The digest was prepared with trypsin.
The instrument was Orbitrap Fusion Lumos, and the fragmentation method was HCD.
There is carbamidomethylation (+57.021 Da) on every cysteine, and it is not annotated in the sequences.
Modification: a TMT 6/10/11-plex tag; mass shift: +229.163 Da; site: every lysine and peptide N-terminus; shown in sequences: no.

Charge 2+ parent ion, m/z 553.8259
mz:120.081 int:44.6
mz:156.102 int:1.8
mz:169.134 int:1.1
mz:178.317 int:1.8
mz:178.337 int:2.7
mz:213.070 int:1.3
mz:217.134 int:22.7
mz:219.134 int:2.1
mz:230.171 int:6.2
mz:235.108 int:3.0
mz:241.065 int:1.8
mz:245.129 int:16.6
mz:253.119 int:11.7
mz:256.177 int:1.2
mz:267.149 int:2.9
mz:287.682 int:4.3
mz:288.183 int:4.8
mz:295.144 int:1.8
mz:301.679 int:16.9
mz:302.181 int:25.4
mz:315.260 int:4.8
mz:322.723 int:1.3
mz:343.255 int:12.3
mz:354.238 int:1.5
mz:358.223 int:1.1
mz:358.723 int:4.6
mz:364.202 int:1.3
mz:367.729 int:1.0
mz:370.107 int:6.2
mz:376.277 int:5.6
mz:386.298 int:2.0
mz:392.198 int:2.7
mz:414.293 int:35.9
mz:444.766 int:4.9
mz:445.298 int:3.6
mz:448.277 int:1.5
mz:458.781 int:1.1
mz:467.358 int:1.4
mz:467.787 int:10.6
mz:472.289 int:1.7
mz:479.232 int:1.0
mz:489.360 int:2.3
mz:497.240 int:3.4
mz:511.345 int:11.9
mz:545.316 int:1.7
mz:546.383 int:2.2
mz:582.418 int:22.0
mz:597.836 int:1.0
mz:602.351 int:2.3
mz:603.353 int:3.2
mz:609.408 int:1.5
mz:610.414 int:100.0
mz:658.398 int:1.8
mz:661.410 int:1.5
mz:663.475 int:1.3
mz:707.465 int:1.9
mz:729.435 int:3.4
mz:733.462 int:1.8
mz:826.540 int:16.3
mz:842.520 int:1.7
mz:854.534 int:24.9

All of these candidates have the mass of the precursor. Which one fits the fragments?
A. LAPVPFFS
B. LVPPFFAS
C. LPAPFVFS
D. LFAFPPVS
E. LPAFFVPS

Select A (LAPVPFFS). Matching b and y ions: 8 for A, 1 for B, 4 for C, 1 for D and 2 for E.

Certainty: confident, 98%
Fragment annotation:
610.41 b4
120.08 immonium F
414.29 b2
854.53 b6
217.13 int PF-CO
582.42 a4
245.13 int PF
826.54 a6
343.26 b1
511.35 b3
253.12 y2
230.17 whole tag
315.26 a1
497.24 y4
235.11 y2-H2O
267.15 int FF-CO
392.20 int PFF
386.30 a2
707.47 b5
295.14 int FF
545.32 precursor-NH3++
479.23 y4-H2O